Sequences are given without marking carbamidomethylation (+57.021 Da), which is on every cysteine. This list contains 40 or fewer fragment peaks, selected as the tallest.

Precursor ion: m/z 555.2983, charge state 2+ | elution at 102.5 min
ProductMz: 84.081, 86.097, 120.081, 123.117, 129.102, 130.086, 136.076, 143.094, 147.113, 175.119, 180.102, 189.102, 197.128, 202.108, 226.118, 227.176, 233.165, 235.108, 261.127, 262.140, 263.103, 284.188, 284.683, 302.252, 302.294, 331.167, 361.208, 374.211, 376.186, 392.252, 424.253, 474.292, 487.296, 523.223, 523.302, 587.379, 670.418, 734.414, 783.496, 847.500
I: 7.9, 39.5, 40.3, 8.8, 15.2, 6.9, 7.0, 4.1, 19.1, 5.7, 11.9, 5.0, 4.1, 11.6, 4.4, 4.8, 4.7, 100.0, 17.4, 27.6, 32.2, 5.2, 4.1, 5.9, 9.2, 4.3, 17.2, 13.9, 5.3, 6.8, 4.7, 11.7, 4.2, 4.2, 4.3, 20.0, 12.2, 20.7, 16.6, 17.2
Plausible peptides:
  N(deam)FLM(ox)LLVDK	98%
Formula: C51H84N10O15S
Calculated mass: 1108.5838 Da
Error: -1.6 ppm
Bonds covered: 7 of 8
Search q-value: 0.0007
Protein: ATP synthase subunit delta, chloroplastic (atpD, D1J796)
Protein's organism: Ectocarpus siliculosus
Explained peaks: y1 +K (147.113); y2 +D (262.140); y3 +V (361.208); y4 +L (474.292); y5 +L (587.379); y6 +M(ox) (734.414); y7 +L (847.500); y7++ (424.253); b2 +N(deam)F (263.103); b3 +L (376.186); b4 +M(ox) (523.223); y1-H2O (129.102); y1-NH3 (130.086); y6-CH4SO (670.418); y7-CH4SO (783.496); y7-CH4SO++ (392.252); a2 (235.108); prec-CH4SO++ (523.302); internal-LL (227.176); internal-LM(ox) (261.127); internal-LM(ox)L (374.211); internal-LM(ox)LL (487.296); imm. K-NH3 (84.081); imm. L/I (86.097); imm. F (120.081)

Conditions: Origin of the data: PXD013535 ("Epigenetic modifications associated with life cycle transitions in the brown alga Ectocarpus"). The sample derives from Ectocarpus siliculosus. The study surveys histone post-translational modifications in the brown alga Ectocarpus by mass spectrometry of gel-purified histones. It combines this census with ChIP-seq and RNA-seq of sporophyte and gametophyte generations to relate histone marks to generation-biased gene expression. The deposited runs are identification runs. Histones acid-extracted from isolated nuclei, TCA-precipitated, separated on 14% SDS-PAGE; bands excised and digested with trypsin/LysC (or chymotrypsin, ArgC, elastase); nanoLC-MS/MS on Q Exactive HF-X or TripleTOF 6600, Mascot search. The sample: strain: Ec32; material: histones from isolated nuclei; extract: acid-extracted histones, SDS-PAGE gel band, protease digest. Proteolysis: trypsin. Recorded with HCD fragmentation (instrument: Q Exactive HF-X).